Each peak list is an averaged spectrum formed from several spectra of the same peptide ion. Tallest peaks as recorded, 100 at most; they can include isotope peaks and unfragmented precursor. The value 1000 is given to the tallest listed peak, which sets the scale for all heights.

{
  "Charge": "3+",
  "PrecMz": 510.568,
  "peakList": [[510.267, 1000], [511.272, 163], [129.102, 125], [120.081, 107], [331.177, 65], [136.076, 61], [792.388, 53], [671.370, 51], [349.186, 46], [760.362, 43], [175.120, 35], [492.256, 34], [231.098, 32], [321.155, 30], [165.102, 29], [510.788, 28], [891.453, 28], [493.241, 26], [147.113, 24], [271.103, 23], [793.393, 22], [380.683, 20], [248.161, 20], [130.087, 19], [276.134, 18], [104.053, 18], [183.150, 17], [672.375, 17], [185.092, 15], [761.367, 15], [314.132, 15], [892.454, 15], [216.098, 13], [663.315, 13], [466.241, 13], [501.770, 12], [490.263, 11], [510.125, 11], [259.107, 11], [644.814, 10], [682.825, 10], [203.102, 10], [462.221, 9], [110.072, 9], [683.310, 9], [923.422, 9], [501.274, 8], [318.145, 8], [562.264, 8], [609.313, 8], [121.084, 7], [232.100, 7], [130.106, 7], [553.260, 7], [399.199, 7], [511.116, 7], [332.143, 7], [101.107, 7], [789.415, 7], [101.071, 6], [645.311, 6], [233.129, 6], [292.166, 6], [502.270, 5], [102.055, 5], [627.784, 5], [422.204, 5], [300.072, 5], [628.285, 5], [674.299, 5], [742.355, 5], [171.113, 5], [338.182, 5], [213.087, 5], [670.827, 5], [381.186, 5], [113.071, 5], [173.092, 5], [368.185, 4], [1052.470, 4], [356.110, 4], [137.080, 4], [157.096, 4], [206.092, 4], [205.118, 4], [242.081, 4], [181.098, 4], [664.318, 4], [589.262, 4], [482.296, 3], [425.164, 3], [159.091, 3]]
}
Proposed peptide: FQTTEYPTYKHD - secure, 99%
Modified residues: none; Intensity explained: 19%; Cleavages seen: 8 of 11; Source protein: Outer membrane protein X (ompX, P0A917); Position in protein: 113-124
Peaks accounted for: y2 271.103; y3 399.199; y4 562.264; y5 663.315; y6 760.362; y6^2+ 380.683; y7 923.422; y7^2+ 462.221; y8 1052.470; y10^2+ 627.784; b2 276.134; y3-H2O 381.186; y6-H2O 742.355; y11-NH3^2+ 683.310; b2-NH3 259.107; b5-H2O 589.262; a3 349.186; internal TTE-H2O 314.132; internal TTE 332.143; internal PTYK 490.263; immonium Q 101.071; immonium K 101.107; immonium E 102.055; immonium H 110.072; immonium F 120.081; immonium Y 136.076; immonium F M+1 121.084; immonium Y M+1 137.080; y10^2+ M+1 628.285; y5 M+1 664.318; y6 M+1 761.367

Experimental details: This one is from Escherichia coli. Fragmented by HCD.